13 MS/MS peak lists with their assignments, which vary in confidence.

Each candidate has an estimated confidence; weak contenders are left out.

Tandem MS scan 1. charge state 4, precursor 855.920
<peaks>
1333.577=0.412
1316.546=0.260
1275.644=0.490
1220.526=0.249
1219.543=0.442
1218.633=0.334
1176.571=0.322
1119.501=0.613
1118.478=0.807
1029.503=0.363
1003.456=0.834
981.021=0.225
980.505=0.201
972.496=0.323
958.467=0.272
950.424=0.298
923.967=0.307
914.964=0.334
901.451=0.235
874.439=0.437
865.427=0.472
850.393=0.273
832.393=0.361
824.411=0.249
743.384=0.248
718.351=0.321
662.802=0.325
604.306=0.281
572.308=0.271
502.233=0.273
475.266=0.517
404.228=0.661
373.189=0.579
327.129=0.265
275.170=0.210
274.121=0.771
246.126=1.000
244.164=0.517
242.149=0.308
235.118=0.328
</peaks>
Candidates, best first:
* C(cam)LVEK(cam)GDVAFVKDQTVIQNTDGNNNEAWAK (0.55)
* C(cam)LVEKGD(cam)VAFVKDQTVIQNTDGNNNEAWAK (0.15)
These differ only in where the modification sits.
Neutral mass: 3419.651 Da
Matched peaks under the best match: a2 246.126, y9 1003.456, y10 1118.478, b2 274.121, y3 404.228, b3 373.189, y4 475.266, b11 1275.644, b15-H2O(2+) 865.427, y11 1219.543, b15(2+) 874.439, y12 1333.577, b9 1029.503, y7 832.393, b16-H2O(2+) 914.964, b10 1176.571, y6 718.351, int IQ 242.149, b16(2+) 923.967, y5 604.306, b4 502.233, b8 958.467, y12-NH3 1316.546, b17(2+) 980.505

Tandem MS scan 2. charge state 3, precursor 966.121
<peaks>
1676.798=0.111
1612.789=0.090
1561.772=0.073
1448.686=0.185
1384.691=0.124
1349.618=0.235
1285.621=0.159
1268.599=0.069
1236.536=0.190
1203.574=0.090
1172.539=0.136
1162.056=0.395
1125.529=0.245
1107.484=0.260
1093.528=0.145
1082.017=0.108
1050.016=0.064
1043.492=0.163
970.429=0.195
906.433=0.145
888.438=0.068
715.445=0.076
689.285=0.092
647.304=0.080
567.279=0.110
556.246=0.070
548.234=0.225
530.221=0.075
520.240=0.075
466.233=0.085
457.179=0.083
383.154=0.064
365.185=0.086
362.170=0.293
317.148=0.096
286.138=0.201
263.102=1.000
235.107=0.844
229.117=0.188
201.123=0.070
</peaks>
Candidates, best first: unassigned
Neutral mass: 2895.341 Da

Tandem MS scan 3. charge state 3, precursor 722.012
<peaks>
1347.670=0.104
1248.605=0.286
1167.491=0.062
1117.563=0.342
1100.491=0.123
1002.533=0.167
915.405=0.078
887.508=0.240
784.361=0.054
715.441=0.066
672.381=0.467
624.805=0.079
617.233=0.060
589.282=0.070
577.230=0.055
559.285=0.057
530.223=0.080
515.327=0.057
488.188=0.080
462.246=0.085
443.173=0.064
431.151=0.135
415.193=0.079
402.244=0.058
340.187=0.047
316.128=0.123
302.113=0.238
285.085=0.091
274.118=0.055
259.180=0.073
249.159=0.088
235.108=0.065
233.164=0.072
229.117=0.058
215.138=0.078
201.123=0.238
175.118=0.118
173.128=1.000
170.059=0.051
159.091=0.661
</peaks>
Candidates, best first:
* TVWDWEVMN(deam)DSKPIWTR (0.99)
Molecular formula: C99H142N24O29S | Theoretical neutral mass: 2163.0095 Da | Bond coverage: 9 of 16 | Neutral mass: 2163.014 Da | Residues whose order the peaks leave open: T1-V2, W3-E6, S11-K12, P13-I14, W15-T16
Matched peaks: a2 173.128, immonium W 159.091, y5 672.381, y9 1117.563, y10 1248.605, y7 887.508, b2 201.123, int WD 302.113, y8 1002.533, int WE 316.128, y1 175.118, y11 1347.670, y3 462.246, int WDW 488.188, int DWEV 530.223, y10(2+) 624.805, int WDWE 617.233, int EV 229.117, y9(2+) 559.285, int WD-CO 274.118

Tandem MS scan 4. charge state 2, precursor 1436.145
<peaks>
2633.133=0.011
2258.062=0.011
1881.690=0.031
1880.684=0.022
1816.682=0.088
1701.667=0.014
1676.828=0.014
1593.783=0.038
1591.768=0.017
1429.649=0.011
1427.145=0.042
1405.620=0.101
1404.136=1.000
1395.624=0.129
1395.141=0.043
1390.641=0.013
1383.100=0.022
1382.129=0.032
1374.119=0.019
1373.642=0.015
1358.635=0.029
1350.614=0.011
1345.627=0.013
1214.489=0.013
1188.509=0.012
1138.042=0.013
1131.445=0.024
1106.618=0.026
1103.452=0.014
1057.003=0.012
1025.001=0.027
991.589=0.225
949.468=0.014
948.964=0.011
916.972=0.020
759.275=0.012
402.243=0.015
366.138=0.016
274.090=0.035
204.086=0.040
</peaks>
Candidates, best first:
* C(pyrocam)C(cam)TKPESERM(ox)PC(cam)TEDYLSLILNR (0.35)
Neutral mass: 2870.275 Da
Matched peaks: parent-CH4SO(2+) 1404.136, y8 991.589, b15-CH4SO 1816.682, y13 1593.783, b15 13C 1881.690, y17-CH4SO(2+) 1025.001, y9 1106.618, b9 1131.445, b15 1880.684, y3 402.243, y14-CH4SO 1676.828, y15(2+) 13C 949.468, a9 1103.452, b14-CH4SO 1701.667, b10-CH4SO 1214.489, b6 759.275, y17(2+) 1057.003, y15(2+) 948.964

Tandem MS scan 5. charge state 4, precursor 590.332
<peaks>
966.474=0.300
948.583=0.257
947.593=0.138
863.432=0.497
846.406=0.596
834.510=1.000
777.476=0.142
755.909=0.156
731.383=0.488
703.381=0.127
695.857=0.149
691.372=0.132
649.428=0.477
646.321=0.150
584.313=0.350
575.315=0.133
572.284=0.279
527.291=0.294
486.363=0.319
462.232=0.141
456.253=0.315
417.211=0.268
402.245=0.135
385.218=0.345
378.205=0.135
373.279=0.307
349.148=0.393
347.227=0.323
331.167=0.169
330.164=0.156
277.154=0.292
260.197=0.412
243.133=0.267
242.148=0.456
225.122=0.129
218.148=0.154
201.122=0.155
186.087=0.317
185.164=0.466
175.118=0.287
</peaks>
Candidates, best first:
* RLDAAGFDKAYTVLGQYLLLK with an M+3 precursor (0.99)
Molecular formula: C110H175N27O30 | Theoretical neutral mass: 2354.2998 Da | Bond coverage: 13 of 20 | Neutral mass: 2357.299 Da (M+3 peak) | Residues whose order the peaks leave open: R1-D3, K9-V13, L20-K21
Matched peaks: y7 834.510, b8 846.406, b7 731.383, y5 649.428, y2 260.197, int GQY 349.148, b6 584.313, b3 385.218, y4 486.363, int GQ 186.087, b4 456.253, y3 373.279, b5 527.291, int YL 277.154, int TV 201.122, b12-H2O(2+) 646.321, b13-H2O(2+) 695.857, y6 777.476, int FDKA 462.232, y8 947.593, a7 703.381

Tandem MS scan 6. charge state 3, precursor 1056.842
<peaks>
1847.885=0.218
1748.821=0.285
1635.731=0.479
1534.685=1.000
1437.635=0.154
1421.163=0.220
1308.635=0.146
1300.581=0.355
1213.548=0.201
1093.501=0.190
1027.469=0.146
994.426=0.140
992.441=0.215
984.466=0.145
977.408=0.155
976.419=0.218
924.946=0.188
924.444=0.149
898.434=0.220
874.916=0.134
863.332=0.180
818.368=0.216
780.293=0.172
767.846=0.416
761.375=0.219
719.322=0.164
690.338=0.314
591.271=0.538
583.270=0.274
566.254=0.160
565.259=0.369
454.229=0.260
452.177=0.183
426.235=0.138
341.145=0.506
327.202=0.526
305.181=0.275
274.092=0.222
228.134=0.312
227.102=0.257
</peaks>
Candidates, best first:
* VVQPEN(deam)FEYTIVITPHSGEEHAVGNDTGK (0.60)
* VVQPENFEYTIVITPHSGEEHAVGNDTGK with an M+1 precursor (0.30)
The 1 Da shift has two readings: isotope or deamidation.
Neutral mass: 3167.504 Da
Matched peaks under the best match: y15 1534.685, y6 591.271, b3 327.202, y16 1635.731, y15(2+) 767.846, y13 1300.581, y7 690.338, int VQ 228.134, y17 1748.821, y3 305.181, int VQPE 454.229, int PE 227.102, y9 898.434, y8 761.375, y18 1847.885, y16(2+) 818.368, y12 1213.548, y18(2+) 13C 924.946, y14(2+) 719.322, y14 1437.635, y18(2+) 924.444, y10 1027.469, y17(2+) 874.916

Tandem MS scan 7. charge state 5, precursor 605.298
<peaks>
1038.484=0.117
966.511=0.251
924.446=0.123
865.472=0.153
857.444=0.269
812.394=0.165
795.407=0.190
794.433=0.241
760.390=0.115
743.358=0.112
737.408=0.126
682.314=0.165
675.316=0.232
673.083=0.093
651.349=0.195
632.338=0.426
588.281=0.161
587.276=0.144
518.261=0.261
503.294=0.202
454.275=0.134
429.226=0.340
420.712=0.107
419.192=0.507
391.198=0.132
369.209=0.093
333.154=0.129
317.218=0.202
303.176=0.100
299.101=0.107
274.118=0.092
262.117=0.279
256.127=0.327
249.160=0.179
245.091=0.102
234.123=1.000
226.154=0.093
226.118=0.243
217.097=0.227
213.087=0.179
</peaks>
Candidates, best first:
* SFAGPVSQHNYRPGYYTQTAGPWHLGK with an M+3 precursor (0.40)
* SFAGPVSQHN(deam)YRPGYYTQTAGPWHLGK with an M+2 precursor (0.15)
The 1 Da shift has two readings: isotope or deamidation.
Neutral mass: 3021.454 Da (M+3 peak)
Matched peaks under the best match: y9 966.511, y7 794.433, b2-H2O 217.097, y3 317.218, y8 865.472, y4 454.275, y6 737.408, y6(2+) 369.209

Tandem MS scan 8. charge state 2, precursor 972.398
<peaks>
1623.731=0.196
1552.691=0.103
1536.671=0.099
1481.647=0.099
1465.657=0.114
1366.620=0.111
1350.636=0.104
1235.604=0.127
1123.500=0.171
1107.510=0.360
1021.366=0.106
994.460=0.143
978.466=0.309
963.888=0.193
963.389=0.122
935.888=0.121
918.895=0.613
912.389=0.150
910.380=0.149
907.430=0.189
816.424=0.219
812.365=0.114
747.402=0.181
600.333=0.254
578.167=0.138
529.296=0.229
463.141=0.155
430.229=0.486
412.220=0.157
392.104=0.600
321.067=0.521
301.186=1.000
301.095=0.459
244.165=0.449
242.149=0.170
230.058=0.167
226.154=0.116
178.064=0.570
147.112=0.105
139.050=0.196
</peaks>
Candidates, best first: not identified
Neutral mass: 1942.781 Da

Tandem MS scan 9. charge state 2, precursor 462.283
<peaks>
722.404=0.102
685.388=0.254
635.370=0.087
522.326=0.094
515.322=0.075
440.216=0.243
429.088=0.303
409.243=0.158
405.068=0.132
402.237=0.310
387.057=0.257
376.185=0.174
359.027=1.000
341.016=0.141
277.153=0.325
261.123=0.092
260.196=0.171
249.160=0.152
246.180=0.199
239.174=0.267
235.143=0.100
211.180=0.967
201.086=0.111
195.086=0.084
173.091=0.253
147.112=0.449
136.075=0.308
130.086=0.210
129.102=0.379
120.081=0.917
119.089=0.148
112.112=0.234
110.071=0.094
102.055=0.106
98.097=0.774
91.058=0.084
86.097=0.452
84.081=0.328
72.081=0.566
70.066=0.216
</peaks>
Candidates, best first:
* (+26)-LVYLYVK (0.90)
Theoretical neutral mass: 922.5528 Da | Bond coverage: 5 of 6 | Neutral mass: 922.551 Da | Residues whose order the peaks leave open: L1-V2
Matched peaks: a2 211.180, immonium V 72.081, immonium L/I 86.097, y1 147.112, y1-H2O 129.102, immonium K-NH3 84.081, int YL 277.153, b3 402.237, immonium Y 136.075, b2 239.174, y5 685.388, int YLY 440.216, a1 112.112, y1-NH3 130.086, y2 246.180, y3 409.243, int YL-CO 249.160, y4 522.326, b4 515.322

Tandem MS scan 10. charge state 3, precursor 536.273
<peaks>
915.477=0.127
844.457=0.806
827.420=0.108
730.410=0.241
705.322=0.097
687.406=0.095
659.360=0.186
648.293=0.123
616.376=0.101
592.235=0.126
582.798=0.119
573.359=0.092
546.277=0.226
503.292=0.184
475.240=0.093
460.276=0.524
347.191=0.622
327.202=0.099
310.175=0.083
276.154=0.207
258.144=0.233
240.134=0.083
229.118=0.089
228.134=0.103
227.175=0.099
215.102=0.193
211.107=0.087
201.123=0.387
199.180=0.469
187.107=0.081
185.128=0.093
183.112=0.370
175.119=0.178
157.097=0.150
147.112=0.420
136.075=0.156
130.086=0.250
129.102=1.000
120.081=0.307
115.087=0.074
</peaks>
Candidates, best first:
* EVVDPTKC(triox)NLLAEK (0.85)
Molecular formula: C67H115N17O26S | Theoretical neutral mass: 1605.7920 Da | Bond coverage: 8 of 13 | Neutral mass: 1605.797 Da | Residues whose order the peaks leave open: E1-V2, V3-D4, P5-C8
Matched peaks: y1-H2O 129.102, y3 347.191, y4 460.276, y1 147.112, a2 201.123, y1-NH3 130.086, y2-H2O 258.144, y2 276.154, int PTKC(triox)N 592.235, y10(2+) 582.798, int PTK 327.202, int PTKC(triox)NL 705.322, y6 687.406, y8-NH3(2+) 475.240, y5 573.359, b2 229.118, b2-H2O 211.107, b3-H2O 310.175

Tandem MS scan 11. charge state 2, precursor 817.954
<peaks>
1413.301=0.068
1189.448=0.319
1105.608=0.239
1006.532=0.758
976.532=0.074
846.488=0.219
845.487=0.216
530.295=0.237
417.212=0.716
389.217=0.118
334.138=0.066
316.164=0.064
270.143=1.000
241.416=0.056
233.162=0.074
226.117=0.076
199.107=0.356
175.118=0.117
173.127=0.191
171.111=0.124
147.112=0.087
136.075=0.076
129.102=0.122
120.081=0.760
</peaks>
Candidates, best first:
* (+26)-TAAFLVPILNQMYK (0.40)
Neutral mass: 1633.893 Da
Matched peaks: b3 270.143, immonium F 120.081, y8 1006.532, b4 417.212, b2 199.107, y9 1105.608, b5 530.295, a2 171.111, y1-H2O 129.102, a4 389.217, y1 147.112, immonium Y 136.075

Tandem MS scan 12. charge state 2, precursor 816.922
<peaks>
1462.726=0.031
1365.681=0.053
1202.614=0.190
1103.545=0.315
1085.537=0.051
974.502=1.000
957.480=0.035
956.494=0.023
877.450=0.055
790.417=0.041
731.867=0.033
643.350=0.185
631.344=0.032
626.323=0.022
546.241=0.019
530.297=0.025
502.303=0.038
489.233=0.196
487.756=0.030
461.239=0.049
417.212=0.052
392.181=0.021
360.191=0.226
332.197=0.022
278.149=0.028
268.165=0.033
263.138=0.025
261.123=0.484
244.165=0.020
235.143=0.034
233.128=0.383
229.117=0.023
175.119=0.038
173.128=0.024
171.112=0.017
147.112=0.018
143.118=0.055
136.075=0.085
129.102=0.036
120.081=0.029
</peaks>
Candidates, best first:
* GIPYVEPSFP(ox)AGNIR (0.30)
* GIPYVEPSFP(ox)AGNLR (0.30)
These differ only by I and L, which have the same mass.
Neutral mass: 1631.829 Da
Matched peaks under the best match: y9 974.502, int PY 261.123, int PY-CO 233.128, b10 1103.545, int PYV 360.191, int PYVE 489.233, y11 1202.614, y6 643.350, immonium Y 136.075, a2 143.118, y8 877.450, y12 1365.681, b10-H2O 1085.537, y7 790.417, y1 175.119, a5 502.303, y9-NH3 957.480, int YV-CO 235.143, b3 268.165, y13(2+) 731.867, y13 1462.726, y9(2+) 487.756, immonium F 120.081, int YV 263.138, b5 530.297, y9-H2O 956.494, int VE 229.117, y6-NH3 626.323, int YVE 392.181, b2 171.112

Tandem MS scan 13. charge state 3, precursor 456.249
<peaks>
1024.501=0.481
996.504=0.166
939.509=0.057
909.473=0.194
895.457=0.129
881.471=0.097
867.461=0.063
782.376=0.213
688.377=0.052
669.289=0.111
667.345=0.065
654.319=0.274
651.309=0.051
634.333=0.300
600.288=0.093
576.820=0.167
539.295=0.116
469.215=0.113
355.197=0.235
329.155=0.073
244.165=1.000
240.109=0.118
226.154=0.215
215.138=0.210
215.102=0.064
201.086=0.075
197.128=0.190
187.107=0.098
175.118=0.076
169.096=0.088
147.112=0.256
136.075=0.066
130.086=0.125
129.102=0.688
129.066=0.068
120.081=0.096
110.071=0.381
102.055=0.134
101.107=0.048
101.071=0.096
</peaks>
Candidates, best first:
* VN(deam)GRPLDQIEPK (0.99)
Molecular formula: C59H99N17O20 | Theoretical neutral mass: 1365.7252 Da | Bond coverage: 6 of 11 | Neutral mass: 1365.725 Da | Residues whose order the peaks leave open: G3-R4, P5-I9
Matched peaks: y2 244.165, y1-H2O 129.102, y11(2+) 634.333, y1 147.112, y3-H2O 355.197, y2-H2O 226.154, y10(2+) 576.820, immonium E 102.055, y1-NH3 130.086, y3(2+) 187.107, immonium Q 101.071, int N(deam)GR 329.155, b2 215.102, y8 939.509, immonium K 101.107

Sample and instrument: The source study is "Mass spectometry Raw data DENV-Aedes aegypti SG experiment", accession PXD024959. Species listed for the study: Aedes aegypti and Dengue virus. Enzymatic digestion was performed using trypsin.